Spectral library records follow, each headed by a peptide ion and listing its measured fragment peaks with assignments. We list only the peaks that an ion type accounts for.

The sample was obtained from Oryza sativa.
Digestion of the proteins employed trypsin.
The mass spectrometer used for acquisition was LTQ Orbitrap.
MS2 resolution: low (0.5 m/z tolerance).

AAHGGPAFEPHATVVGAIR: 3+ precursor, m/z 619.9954
511.1; 100 (y10 2+)
790.2; 88 (y16 2+)
838.4; 60 (b9)
502.0; 41 (y10-H2O 2+ or y15-H2O 3+)
761.7; 37 (y15 2+)
786.5; 30 (y8)
715.5; 29 (y7)
839.4; 23 (b9 M+1)
537.0; 22 (b11 2+)
663.5; 18 (b14-H2O 2+)
1020.6; 17 (y10)
515.3; 16 (y5)
732.9; 15 (y14 2+)
716.6; 9 (y7 M+1)
787.6; 9 (y8 M+1)
1021.6; 9 (y10 M+1)
280.1; 9 (b3)
709.4; 8 (b8)
672.4; 8 (b14 2+)
923.7; 7 (y9)
516.4; 6 (y5 M+1)
337.2; 5 (b4)
Match probability: 99%

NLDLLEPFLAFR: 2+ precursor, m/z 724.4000
750.5; 100 (y6)
879.5; 95 (y7)
992.5; 55 (y8)
698.4; 50 (b6)
569.4; 32 (b5)
1220.7; 21 (y10)
343.1; 19 (b3)
681.3; 16 (b6-NH3)
456.3; 15 (b4)
680.3; 11 (b6-H2O)
1105.7; 10 (y9)
393.3; 8 (y3)
322.1; 8 (y2)
552.2; 6 (b5-NH3)
228.0; 5 (b2)
1273.6; 5 (b11)
974.7; 5 (y8-H2O)
751.4; 4 (y6 M+1)
506.4; 4 (y4)
541.3; 3 (a5)
Match probability: 99%

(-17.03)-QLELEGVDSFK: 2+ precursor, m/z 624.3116
596.2; 100 (b5)
496.3; 91 (y4)
652.5; 75 (y6)
614.9; 74 (prec-H2O 2+)
781.4; 55 (y7)
467.1; 35 (b4)
354.3; 18 (b3)
954.3; 11 (b9)
381.4; 9 (y3)
734.3; 7 (b7-H2O)
Match probability: 98%

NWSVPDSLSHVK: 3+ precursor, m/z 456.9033
534.8; 100 (y10 2+)
441.8; 24 (y8 2+)
301.1; 15 (b2)
273.2; 12 (a2)
335.8; 8 (y6 2+)
491.3; 8 (y9 2+)
470.3; 7 (y4)
283.1; 6 (b2-H2O)
882.4; 5 (y8)
627.9; 5 (y11 2+)
418.9; 4 (y11 3+)
682.3; 3 (b6-NH3)
Match probability: 99%